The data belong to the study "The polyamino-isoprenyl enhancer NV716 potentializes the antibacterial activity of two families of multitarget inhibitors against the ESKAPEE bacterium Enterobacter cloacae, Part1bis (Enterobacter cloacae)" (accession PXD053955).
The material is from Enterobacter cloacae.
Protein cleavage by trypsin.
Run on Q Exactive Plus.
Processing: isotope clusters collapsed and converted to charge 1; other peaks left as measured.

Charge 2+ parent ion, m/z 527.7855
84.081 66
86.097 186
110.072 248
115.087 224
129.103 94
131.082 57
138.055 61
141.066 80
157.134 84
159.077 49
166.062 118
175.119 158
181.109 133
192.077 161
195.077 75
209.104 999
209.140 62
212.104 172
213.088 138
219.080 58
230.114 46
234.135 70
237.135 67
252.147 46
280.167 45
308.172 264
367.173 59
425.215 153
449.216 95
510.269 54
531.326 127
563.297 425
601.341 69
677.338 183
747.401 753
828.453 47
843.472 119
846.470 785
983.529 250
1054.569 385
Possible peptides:
* AHVSEGVVTR	99%
PTMs: none | Formula: C44H75N15O15 | Monoisotopic mass: 1053.5567 Da | Mass error: -0.2 ppm | Protein match: Molybdopterin-dependent oxidoreductase (HWQ14_11180, A0A7H8UE19)
Annotation:
Imm-H	110.072
y1+	175.119
a2+	181.109
b2+	209.104
internal HV-CO	209.140
internal HV	237.135
b3+	308.172
y5+	531.326
y7+	747.401
y8-H2O+	828.453
y8+	846.470
y9+	983.529
parent+	1054.569